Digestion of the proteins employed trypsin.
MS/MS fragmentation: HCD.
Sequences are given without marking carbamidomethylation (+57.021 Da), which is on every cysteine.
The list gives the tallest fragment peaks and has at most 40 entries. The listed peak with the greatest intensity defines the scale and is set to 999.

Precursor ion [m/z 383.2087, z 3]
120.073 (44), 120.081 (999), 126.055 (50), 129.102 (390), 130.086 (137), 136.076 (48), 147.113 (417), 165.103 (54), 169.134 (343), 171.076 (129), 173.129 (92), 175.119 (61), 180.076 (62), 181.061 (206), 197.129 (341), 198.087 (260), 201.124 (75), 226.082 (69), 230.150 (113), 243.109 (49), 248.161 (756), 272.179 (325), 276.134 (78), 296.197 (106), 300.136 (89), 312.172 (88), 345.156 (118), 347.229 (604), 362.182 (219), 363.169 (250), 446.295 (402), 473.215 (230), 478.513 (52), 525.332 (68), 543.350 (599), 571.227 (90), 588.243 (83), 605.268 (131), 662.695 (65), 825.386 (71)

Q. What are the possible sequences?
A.
#1 QSFQNPVVTK, probability 99%

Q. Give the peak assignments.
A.
120.081	immonium F
129.102	y1-H2O
130.086	y1-NH3
147.113	y1
169.134	internal PV-CO
173.129	internal VT-CO
197.129	internal PV
198.087	b2-H2O
201.124	internal VT
230.150	y2-H2O
243.109	internal QN
248.161	y2
272.179	y5^2+
276.134	internal FQ
296.197	internal PVV
345.156	b3-H2O
347.229	y3
363.169	b3
446.295	y4
473.215	b4-H2O
543.350	y5
588.243	b5-NH3
605.268	b5

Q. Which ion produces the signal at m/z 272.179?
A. That peak, m/z 272.179, is y5^2+: the last 5 residues (PVVTK), charge 2+.

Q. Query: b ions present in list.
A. b3 and b5.

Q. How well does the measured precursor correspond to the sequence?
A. A theoretical m/z of 383.2084 puts the error at +0.8 ppm.

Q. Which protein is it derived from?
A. E3 ubiquitin-protein ligase RNF113A (RNF113A, O15541), residues 267 to 276.